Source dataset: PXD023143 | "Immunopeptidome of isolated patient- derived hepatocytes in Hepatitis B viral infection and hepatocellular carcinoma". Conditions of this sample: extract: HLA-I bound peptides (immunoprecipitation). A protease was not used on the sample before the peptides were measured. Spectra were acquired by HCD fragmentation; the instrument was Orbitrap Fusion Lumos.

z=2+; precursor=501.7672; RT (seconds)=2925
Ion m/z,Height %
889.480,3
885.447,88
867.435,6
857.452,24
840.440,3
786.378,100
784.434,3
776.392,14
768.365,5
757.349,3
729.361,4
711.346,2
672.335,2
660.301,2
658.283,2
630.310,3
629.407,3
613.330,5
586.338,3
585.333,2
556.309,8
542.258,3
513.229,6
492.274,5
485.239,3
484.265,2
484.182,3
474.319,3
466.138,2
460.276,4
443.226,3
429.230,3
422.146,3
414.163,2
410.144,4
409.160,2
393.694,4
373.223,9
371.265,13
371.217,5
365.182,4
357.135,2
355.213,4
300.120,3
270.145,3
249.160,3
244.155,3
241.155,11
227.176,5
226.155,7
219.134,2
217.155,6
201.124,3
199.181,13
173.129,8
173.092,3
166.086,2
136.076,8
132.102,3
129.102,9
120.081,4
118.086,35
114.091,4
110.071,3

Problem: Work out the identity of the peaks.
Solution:
118.086  y1 +V
217.155  y2 +V
630.310  y7
226.155  b2 +KP
373.223  b3 +F
672.335  b6 +PSD
729.361  b7 +G
365.182  b7 2+
786.378  b8 +G
393.694  b8 2+
885.447  b9 +V
443.226  b9 2+
355.213  b3-H2O
711.346  b7-H2O
768.365  b8-H2O
867.435  b9-H2O
857.452  a9
300.120  internal-PSD
414.163  internal-PSDGG
513.229  internal-PSDGGV
120.081  immonium F

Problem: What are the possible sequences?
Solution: KPFPSDGGVV, very high

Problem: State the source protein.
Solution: EMILIN-2 (EMILIN2, Q9BXX0), residues 915 to 924.

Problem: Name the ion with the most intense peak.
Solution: Peak at m/z 786.378, assigned b8: the first 8 residues (KPFPSDGG), charge 1+.

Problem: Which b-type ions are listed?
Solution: b2, b3, b6, b7, b8 and b9.